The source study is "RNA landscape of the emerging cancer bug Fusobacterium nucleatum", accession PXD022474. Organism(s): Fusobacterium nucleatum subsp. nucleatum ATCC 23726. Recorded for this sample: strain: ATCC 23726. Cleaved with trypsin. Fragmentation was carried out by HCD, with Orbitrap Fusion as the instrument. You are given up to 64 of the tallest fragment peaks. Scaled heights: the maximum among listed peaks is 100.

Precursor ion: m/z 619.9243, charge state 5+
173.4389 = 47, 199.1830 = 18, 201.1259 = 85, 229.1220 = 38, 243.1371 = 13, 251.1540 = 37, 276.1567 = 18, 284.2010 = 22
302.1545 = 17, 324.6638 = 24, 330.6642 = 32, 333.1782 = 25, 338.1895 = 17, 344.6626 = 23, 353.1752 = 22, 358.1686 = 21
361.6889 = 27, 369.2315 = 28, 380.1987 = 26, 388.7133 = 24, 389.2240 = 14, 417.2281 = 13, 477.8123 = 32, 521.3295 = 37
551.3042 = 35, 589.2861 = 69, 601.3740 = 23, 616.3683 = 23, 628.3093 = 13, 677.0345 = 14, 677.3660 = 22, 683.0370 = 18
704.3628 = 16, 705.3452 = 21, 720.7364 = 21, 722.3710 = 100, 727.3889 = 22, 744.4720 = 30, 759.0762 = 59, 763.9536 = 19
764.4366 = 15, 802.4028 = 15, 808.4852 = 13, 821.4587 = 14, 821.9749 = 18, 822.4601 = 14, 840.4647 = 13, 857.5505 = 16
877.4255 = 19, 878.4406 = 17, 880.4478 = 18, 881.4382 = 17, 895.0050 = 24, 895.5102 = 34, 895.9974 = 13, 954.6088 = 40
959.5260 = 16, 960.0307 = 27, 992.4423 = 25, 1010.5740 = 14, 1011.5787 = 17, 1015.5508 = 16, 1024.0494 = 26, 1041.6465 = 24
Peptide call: LHSVNNGVDLEEFDKDIESPIKLNLEK
Posterior probability: 99%
Other possibilities: nothing close
Modified residues: none | Monoisotopic mass: 3094.5823 Da | Precursor error: +0.9 ppm | Matched intensity: 60% | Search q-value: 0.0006 | Protein: Glycosyltransferase, group 1 family protein (HMPREF0397_1952, D5RFG7) | Location: 194-220 | Precursor neutral mass: 3094.585 Da
Ions assigned:
mz,ion
276.1567,y(2)
616.3683,y(5)
744.4720,y(6)
857.5505,y(7)
954.6088,y(8)
477.8123,y(8) 2+
1041.6465,y(9)
521.3295,y(9) 2+
763.9536,y(13) 2+
821.4587,y(14) 2+
895.0050,y(15) 2+
959.5260,y(16) 2+
1024.0494,y(17) 2+
683.0370,y(17) 3+
720.7364,y(18) 3+
759.0762,y(19) 3+
251.1540,b(2)
338.1895,b(3)
551.3042,b(5)
333.1782,b(6) 2+
722.3710,b(7)
361.6889,b(7) 2+
1015.5508,y(17)-NH3 2+
324.6638,b(6)-NH3 2+
704.3628,b(7)-H2O
705.3452,b(7)-NH3
353.1752,b(7)-NH3 2+
201.1259,internal DL-CO
229.1220,internal DL
243.1371,internal LE
358.1686,internal DLE
895.5102,y(15) 2+ isotope
960.0307,y(16) 2+ isotope